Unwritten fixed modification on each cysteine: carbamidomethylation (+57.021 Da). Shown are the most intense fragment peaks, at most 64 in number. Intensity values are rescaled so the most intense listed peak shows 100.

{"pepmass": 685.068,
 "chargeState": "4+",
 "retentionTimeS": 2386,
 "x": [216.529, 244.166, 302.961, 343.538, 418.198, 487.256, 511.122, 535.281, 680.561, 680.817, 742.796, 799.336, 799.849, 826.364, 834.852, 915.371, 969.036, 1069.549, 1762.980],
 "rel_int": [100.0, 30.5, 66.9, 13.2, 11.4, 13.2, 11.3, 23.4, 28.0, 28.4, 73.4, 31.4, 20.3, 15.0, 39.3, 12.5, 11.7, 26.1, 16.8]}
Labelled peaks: y2 244.166, y10++ 535.281, precursor-H2O++++ 680.561, precursor-NH3++++ 680.817, b14++ 742.796, b15++ 799.336, b16++ 834.852, b9 915.371, y10 1069.549
Putative peptide: [Gln->pyro-Glu]-QRGSETGSETHESDLAPSDKEAPTPK 60%

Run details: Sample from Homo sapiens. The sample: strain: HEK293; material: cells; extract: FLAG immunoprecipitation. Protease: trypsin. For these measurements the instrument was Q Exactive HF and fragmentation was done by HCD.